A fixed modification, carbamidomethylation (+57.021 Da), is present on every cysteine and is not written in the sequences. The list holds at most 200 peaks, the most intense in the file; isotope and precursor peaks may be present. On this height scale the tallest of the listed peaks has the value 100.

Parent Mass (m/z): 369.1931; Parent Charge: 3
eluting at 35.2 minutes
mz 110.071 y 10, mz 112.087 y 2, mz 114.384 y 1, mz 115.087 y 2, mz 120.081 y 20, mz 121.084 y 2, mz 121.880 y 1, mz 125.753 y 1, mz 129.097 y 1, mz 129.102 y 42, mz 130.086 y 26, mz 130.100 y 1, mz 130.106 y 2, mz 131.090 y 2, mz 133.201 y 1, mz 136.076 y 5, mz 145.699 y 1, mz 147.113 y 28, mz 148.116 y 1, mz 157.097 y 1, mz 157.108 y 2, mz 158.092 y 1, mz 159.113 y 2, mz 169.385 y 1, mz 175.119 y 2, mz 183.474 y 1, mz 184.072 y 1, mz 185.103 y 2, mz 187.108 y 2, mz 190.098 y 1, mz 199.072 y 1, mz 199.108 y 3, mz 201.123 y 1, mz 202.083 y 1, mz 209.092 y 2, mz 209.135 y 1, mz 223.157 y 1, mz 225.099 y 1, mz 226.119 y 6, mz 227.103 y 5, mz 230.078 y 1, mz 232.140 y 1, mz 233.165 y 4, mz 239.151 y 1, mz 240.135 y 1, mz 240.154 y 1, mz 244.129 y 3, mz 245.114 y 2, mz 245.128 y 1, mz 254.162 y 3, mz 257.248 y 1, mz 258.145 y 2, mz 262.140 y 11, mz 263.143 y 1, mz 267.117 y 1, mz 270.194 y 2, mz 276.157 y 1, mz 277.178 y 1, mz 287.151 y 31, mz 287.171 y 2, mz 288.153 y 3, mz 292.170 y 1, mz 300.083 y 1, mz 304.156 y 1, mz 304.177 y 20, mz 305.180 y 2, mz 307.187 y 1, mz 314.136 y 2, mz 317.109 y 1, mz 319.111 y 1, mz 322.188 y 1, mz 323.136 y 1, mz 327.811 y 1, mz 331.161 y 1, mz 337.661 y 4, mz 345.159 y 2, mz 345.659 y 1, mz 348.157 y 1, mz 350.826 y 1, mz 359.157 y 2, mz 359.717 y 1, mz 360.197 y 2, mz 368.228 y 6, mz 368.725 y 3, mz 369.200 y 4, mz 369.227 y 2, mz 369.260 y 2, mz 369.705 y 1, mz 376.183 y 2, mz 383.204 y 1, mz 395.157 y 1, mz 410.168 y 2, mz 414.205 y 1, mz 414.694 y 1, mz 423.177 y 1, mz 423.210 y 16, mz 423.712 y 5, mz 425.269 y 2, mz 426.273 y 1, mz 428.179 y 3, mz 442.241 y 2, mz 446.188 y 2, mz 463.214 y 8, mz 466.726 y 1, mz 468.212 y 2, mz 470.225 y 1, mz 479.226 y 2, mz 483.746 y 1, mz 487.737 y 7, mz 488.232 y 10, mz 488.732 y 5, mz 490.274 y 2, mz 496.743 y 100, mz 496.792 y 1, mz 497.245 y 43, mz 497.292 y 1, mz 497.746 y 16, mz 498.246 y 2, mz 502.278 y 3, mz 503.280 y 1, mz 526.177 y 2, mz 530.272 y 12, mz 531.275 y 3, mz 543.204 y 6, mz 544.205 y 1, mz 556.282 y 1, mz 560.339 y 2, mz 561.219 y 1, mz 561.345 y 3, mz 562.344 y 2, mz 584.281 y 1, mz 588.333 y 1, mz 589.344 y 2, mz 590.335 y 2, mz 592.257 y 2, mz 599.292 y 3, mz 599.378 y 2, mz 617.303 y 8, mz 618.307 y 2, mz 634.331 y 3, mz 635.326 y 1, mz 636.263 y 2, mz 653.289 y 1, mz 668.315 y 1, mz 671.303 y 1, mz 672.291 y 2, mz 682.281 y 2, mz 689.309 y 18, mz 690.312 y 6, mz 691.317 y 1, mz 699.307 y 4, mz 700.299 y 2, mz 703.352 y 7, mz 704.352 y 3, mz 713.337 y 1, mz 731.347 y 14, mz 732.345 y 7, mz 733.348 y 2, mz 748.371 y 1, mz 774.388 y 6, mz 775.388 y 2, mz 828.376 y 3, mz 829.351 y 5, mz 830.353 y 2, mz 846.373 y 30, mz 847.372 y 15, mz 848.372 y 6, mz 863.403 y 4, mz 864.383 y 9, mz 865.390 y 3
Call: IFRPESNDK
Reliability: 0.99
Lower-ranked matches: n/a
Chemical formula: C48H76N14O16
Monoisotopic mass: 1104.5564 Da
Share of listed intensity explained: 59%
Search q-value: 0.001
Protein: Beta sliding clamp (dnaN, A0A857DEU1)
Residues: 347-355
Neutral mass: 1104.557 Da
Residues the ladder does not order: none
Annotated peaks:
y1	147.11
y2	262.14
y3	376.18
y4	463.21
y5	592.26
y6	689.31
y6++	345.16
y7++	423.21
y8++	496.74
b3++	209.14
y1-H2O	129.10
y1-NH3	130.09
y2-H2O	244.13
y2-NH3	245.11
y3-NH3	359.16
y4-NH3	446.19
y6-H2O	671.30
y7-NH3++	414.69
y8-H2O++	487.74
y8-NH3++	488.23
b7-NH3++	414.21
a2	233.17
int(SN-H2O)	184.07
int(PE-CO)	199.11
int(SN)	202.08
int(PE-H2O)	209.09
int(PE)	227.10
int(ND)	230.08
int(RP)	254.16
int(FR)	304.18
int(PES)	314.14
int(SND)	317.11
int(RPE)	383.20
int(PESN)	428.18
int(FRPE)	530.27
int(PESND)	543.20
imm R-NH3	112.09
imm F	120.08
imm F iso1	121.08
y1-H2O iso1	130.11
y1-NH3 iso1	131.09
y1 iso1	148.12
y2 iso1	263.14
int(FR) iso1	305.18
y6++ iso1	345.66
y7++ iso1	423.71
y8-NH3++ iso1	488.73
y8++ iso1	497.25
y8++ iso2	497.75
y8++ iso3	498.25
int(FRPE) iso1	531.28
int(PESND) iso1	544.21
y6 iso1	690.31
y6 iso2	691.32

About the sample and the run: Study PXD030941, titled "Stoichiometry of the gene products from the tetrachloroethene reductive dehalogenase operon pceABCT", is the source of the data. Species of origin: Dehalobacter restrictus. enzyme=trypsin. Which instrument and fragmentation? Orbitrap Exploris 480 and HCD.